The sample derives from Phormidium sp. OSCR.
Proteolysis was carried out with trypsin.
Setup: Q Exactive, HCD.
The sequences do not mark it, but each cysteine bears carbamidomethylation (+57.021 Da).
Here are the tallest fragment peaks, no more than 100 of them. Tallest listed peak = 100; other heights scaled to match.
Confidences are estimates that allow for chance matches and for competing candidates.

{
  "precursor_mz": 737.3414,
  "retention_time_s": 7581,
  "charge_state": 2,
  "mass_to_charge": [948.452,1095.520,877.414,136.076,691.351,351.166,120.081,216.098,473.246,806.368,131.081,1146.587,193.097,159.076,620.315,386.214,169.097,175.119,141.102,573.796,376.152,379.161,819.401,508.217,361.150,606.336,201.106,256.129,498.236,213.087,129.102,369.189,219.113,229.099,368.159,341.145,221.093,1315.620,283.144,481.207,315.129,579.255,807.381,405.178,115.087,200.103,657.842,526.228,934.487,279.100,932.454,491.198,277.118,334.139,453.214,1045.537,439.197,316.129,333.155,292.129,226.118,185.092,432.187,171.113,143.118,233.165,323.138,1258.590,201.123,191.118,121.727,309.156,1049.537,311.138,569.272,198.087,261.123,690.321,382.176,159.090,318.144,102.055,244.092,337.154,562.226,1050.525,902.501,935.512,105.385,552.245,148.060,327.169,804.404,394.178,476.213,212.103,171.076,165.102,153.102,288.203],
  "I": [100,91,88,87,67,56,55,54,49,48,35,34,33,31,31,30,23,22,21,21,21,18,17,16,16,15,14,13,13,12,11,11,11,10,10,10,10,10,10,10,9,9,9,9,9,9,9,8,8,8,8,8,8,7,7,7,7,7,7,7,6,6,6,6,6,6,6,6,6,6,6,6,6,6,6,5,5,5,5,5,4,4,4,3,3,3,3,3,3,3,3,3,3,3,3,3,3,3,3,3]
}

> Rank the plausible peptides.
SAGYFAADAFSPNR
Estimated probability: 99%
Next best: none

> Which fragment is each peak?
175.119 (y_1), 386.214 (y_3), 473.246 (y_4), 620.315 (y_5), 691.351 (y_6), 877.414 (y_8), 948.452 (y_9), 1095.520 (y_10), 1258.590 (y_11), 159.076 (b_2), 216.098 (b_3), 379.161 (b_4), 526.228 (b_5), 369.189 (y_3-NH3), 198.087 (b_3-H2O), 361.150 (b_4-H2O), 508.217 (b_5-H2O), 579.255 (b_6-H2O), 131.081 (a_2), 351.166 (a_4), 498.236 (a_5), 185.092 (SP internal), 191.118 (FA-CO internal), 193.097 (GY-CO internal), 212.103 (PN internal), 219.113 (FA internal), 221.093 (GY internal), 283.144 (YF-CO internal), 292.129 (AGY internal), 311.138 (YF internal), 334.139 (DAF internal), 368.159 (GYF internal), 382.176 (YFA internal), 405.178 (FAAD internal), 439.197 (AGYF internal), 453.214 (YFAA internal), 120.081 (imm. F), 136.076 (imm. Y)

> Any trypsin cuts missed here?
Missed sites: 0.